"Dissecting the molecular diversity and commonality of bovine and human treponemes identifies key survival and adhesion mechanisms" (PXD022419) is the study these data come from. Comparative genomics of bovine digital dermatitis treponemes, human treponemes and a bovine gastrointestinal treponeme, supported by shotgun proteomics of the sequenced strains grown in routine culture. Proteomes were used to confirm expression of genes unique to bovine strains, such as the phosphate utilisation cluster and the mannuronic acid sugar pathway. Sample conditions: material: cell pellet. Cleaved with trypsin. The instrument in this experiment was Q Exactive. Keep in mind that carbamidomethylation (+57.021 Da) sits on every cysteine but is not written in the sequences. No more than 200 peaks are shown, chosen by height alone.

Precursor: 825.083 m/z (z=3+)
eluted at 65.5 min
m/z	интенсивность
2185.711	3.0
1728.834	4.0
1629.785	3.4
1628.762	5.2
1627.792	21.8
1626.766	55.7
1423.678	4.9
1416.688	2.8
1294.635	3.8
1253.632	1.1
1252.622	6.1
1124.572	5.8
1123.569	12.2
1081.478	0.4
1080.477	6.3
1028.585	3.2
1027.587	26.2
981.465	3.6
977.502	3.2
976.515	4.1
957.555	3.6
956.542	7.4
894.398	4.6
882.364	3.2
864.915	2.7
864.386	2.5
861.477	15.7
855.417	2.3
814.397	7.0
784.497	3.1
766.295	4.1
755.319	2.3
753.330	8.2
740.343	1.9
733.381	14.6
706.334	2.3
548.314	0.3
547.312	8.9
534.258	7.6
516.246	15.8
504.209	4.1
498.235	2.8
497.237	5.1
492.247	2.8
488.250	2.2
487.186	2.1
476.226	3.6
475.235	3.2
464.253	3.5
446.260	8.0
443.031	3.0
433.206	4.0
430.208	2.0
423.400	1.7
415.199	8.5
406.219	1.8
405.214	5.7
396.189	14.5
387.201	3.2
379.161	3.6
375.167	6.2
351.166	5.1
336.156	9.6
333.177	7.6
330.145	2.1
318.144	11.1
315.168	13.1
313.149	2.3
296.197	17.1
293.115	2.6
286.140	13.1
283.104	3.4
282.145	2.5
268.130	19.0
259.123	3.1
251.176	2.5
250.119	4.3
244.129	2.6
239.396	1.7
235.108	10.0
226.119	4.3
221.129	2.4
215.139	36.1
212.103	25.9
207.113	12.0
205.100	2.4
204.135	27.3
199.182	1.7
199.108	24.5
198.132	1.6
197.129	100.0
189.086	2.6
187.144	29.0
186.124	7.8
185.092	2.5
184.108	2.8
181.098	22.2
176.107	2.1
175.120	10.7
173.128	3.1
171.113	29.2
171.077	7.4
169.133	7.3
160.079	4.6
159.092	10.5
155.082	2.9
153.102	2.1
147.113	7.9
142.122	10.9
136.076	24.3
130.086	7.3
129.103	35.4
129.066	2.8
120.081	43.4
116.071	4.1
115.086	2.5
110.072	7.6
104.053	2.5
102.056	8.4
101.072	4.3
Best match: ITVPTSFTPNYEFDKWTLEGK
Chance of being right: 99%
Molecular formula: C116H169N25O35
Bond coverage: 13 of 20
Observed mass: 2472.227 Da
Order not fixed by the main ion series: I1-T2, V3-T5, S6-T8, P9-Y11
Peaks accounted for: {"102.06": "imm. E", "120.08": "imm. F", "129.10": "y1-18", "130.09": "y1-17", "136.08": "imm. Y", "147.11": "y1", "159.09": "imm. W", "171.08": "internal TS-18", "171.11": "internal PT-28", "181.10": "internal PT-18", "184.11": "internal PN-28", "186.12": "y2-18", "187.14": "a2", "189.09": "internal TS", "197.13": "b2-18", "198.13": "b2-18+i", "199.11": "internal PT", "204.14": "y2", "207.11": "internal SF-28", "212.10": "internal PN", "215.14": "b2", "235.11": "internal SF", "244.13": "internal DK", "268.13": "internal PTS-18", "286.14": "internal PTS", "293.12": "internal YE", "296.20": "b3-18", "313.15": "internal TPN", "315.17": "y3-18", "318.14": "internal TSF-18", "333.18": "y3", "336.16": "internal TSF", "375.17": "internal PNY", "430.21": "internal DKW", "433.21": "internal PTSF", "446.26": "y4", "504.21": "internal PNYE", "534.26": "internal PTSFT", "547.31": "y5", "548.31": "y5+i", "733.38": "y6", "855.42": "y14-18^2", "861.48": "y7", "976.52": "y8", "981.47": "y16^2", "1123.57": "y9", "1124.57": "y9+i", "1252.62": "y10", "1253.63": "y10+i", "1626.77": "y13"}